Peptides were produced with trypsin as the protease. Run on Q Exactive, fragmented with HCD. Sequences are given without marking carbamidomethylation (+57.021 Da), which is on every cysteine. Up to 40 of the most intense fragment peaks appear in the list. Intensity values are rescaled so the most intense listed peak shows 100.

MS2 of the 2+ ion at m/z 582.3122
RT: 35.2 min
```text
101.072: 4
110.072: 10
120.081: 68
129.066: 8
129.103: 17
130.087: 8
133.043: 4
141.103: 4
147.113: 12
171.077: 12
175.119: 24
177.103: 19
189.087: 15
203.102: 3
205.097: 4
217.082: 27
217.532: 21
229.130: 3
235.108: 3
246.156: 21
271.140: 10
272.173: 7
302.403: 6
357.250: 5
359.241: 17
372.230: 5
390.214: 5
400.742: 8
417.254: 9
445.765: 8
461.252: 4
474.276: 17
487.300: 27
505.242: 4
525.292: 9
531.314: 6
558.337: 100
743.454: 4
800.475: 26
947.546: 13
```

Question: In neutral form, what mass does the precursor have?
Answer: 1162.610 Da, the result of (m/z minus 1.00728) times 2.

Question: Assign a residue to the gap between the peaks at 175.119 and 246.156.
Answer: Subtraction gives 71.037, which matches the residue mass of alanine (A) (71.037).

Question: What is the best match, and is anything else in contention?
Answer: {"TDFK[GG]AQLAR": 0.99}

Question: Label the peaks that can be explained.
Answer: 558.34 = y5; 120.08 = imm. F; 487.30 = y4; 217.08 = b2; 800.48 = y6; 175.12 = y1; 246.16 = y2; 359.24 = y3; 474.28 = y7²⁺; 189.09 = a2; 947.55 = y7; 400.74 = y6²⁺; 390.21 = int. FK[GG]; 505.24 = int. DFK[GG]; 461.25 = int. FK[GG]A; 101.07 = imm. Q; 229.13 = y2-NH3

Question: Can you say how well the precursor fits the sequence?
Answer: Taking 582.3120 as the calculated m/z, the error equals +0.3 ppm.

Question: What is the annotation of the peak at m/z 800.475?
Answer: The signal at m/z 800.475 corresponds to y6, namely the last 6 residues (KAQLAR), charge 1+.

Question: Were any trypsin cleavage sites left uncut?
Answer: No.